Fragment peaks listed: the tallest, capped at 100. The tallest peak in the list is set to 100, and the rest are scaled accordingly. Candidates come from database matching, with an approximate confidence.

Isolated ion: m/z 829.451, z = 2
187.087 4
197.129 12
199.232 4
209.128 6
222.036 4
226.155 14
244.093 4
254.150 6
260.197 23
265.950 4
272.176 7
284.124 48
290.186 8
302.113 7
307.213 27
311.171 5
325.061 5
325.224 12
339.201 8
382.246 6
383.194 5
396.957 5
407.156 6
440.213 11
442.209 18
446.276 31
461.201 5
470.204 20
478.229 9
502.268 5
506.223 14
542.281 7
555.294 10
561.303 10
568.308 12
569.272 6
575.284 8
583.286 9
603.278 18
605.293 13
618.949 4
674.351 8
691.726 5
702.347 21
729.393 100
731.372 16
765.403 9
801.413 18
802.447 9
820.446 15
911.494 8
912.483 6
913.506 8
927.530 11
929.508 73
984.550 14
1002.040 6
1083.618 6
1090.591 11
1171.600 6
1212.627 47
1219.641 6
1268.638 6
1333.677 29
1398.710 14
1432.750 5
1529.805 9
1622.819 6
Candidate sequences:
  KPVGGEYVVPADWLK, firm
Modifications: none
Elemental formula: C79H120N18O21
Explained intensity: 71%
Species: Chlorobaculum tepidum
Measured neutral mass: 1656.887 Da
Order not fixed by the main ion series: P10-A11, L14-K15
Identified fragments: y6 (729.39), b9 (929.51), int. PAD (284.12), b12 (1212.63), y3 (446.28), y12 (1333.68), b3-18 (307.21), y2 (260.20), int. PADW (470.20), int. PVGGEY (603.28), b7 (731.37), p-18^2+ (820.45), b13 (1398.71), b2 (226.16), b6 (568.31), b3 (325.22), int. PV (197.13), y8 (927.53), int. PVGGE (440.21), y9 (1090.59), y4 (561.30), y14^2+ (765.40), y14 (1529.81), int. PADWL (583.29), b9-18 (911.49), int. DW (302.11), int. PVG (254.15), y10 (1219.64), b9-17 (912.48), b2-17 (209.13), int. GGEY (407.16), b4 (382.25), y13 (1432.75), int. VPAD (383.19), int. PVGG (311.17), int. GGE (244.09)

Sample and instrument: The sample material stems from Chlorobaculum tepidum TLS. Experimental condition: material: whole cell lysate; time: 40 hours post incubation. enzyme=trypsin. The experiment used HCD for fragmentation.